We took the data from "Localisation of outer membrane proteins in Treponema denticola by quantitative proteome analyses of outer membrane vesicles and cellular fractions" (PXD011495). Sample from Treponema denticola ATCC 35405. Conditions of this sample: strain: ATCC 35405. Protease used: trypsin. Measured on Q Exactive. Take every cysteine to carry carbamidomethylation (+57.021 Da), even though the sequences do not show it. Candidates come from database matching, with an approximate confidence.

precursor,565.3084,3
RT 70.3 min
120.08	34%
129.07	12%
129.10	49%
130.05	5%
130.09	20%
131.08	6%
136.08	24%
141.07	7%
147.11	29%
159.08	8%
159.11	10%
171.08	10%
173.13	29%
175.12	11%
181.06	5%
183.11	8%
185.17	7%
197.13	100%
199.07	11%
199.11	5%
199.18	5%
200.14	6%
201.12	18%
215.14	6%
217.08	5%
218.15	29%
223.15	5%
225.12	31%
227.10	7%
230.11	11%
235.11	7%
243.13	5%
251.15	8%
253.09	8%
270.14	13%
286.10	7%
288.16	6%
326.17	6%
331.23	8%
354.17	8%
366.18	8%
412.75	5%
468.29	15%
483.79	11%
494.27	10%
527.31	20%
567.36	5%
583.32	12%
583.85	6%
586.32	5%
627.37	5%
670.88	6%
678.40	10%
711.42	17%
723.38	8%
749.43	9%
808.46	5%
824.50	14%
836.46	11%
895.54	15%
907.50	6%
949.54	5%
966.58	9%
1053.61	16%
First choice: ELE(-h2o)SSLSAALKDHIAK
Certainty: 75%
Lower-ranked matches: ELES(-h2o)SLSAALKDHIAK (5%)
The doubt is over which residue is modified.
From protein: V-type ATP synthase subunit E (atpE, Q73MX5)
Residues: 135-150
Protein's organism: Treponema denticola
Fragment annotation under the best match: y_1-H2O 129.10, y_1-NH3 130.09, y_1 147.11, y_2-H2O 200.14, y_2-NH3 201.12, a_2 215.14, y_2 218.15, b_2-H2O 225.12, int(SAA) 230.11, b_2 243.13, int(SSL-H2O) 270.14, int(E(-h2o)SS) 286.10, int(SSL) 288.16, a_3 326.17, y_3 331.23, b_3 354.17, int(DHI) 366.18, y_7 2+ 412.75, y_4 468.29, y_9 2+ 483.79, int(LKDH) 494.27, y_10 2+ 527.31, y_5 583.32, y_11 2+ 583.85, y_12 2+ 627.37, y_13 2+ 670.88, y_6 711.42, y_7 824.50, y_8 895.54, y_9-NH3 949.54, y_9 966.58, y_10 1053.61